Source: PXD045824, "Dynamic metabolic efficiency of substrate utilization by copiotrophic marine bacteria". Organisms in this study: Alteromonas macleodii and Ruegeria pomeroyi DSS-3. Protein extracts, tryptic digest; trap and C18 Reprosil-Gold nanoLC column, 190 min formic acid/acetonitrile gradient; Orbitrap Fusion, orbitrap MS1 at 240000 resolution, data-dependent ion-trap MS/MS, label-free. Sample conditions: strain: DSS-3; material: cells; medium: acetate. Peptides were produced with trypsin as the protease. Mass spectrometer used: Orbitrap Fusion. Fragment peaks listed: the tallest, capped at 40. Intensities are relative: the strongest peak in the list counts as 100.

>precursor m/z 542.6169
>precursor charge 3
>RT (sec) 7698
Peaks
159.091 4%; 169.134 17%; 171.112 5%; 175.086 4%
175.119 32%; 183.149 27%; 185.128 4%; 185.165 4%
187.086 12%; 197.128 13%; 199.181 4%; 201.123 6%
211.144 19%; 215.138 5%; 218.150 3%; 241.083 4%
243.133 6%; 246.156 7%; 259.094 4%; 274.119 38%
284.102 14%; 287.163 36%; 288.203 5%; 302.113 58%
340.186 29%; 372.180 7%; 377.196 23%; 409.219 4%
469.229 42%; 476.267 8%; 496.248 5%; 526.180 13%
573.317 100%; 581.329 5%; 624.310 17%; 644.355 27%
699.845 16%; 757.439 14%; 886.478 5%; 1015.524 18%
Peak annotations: 175.119 y1 +R, 246.156 y2 +A, 377.196 y3 +M, 476.267 y4 +V, 573.317 y5 +P, 287.163 y5^2, 644.355 y6 +A, 757.439 y7 +I, 886.478 y8 +E, 1015.524 y9 +E, 302.113 b2 +DW, 284.102 b2-H2O, 274.119 a2, 169.134 internal-VP-CO, 183.149 internal-PL-CO, 185.128 internal-IA, 197.128 internal-VP, 211.144 internal-PL, 215.138 internal-LE-CO, 241.083 internal-EE-H2O, 243.133 internal-LE, 259.094 internal-EE, 340.186 internal-PLE, 469.229 internal-PLEE, 159.091 imm. W
Candidate: DWVPLEEIAPVMAR 99%
Modified residues: none | Error: +0.3 ppm | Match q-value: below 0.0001 | Neutral mass: 1624.829 Da | Order not shown by the fragments: D1-W2, V3-L5